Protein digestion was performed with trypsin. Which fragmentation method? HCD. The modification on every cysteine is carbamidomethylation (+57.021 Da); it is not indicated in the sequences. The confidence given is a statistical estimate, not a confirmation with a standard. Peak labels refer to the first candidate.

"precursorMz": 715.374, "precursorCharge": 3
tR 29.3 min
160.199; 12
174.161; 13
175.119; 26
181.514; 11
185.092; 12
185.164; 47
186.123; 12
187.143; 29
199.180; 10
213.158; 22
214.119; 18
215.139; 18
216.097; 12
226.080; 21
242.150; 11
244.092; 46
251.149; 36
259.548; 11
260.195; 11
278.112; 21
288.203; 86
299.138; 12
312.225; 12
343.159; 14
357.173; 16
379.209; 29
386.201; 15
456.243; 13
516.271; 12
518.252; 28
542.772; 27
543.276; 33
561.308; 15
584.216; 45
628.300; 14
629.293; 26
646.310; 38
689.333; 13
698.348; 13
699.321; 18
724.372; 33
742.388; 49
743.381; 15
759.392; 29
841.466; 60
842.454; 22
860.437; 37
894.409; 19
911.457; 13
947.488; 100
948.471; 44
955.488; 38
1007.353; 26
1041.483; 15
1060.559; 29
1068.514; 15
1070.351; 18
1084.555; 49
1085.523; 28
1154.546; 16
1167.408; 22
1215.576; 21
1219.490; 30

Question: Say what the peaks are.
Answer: 518.252 -> y4; 646.310 -> y5 +Q; 759.392 -> y6 +L; 860.437 -> y7 +T; 947.488 -> y8 +S; 1060.559 -> y9 +L; 251.149 -> b2 +LH; 379.209 -> b3 +Q; 742.388 -> b6 +LSY; 841.466 -> b7 +V; 955.488 -> b8 +N; 1084.555 -> b9 +E; 542.772 -> b9 2+; 386.201 -> y3-H2O; 628.300 -> y5-H2O; 629.293 -> y5-NH3; 561.308 -> b5-H2O; 724.372 -> b6-H2O; 186.123 -> VN-CO internal; 187.143 -> TL-CO internal; 214.119 -> VN internal; 215.139 -> TL internal; 216.097 -> NE-CO internal; 226.080 -> NE-H2O internal; 242.150 -> QL internal; 244.092 -> NE internal; 343.159 -> VNE internal; 357.173 -> NEL internal; 456.243 -> VNEL internal; 543.276 -> b9 2+ 13C

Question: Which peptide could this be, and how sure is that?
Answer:
- LHQLSYVNELSTLQNEQK (very strong)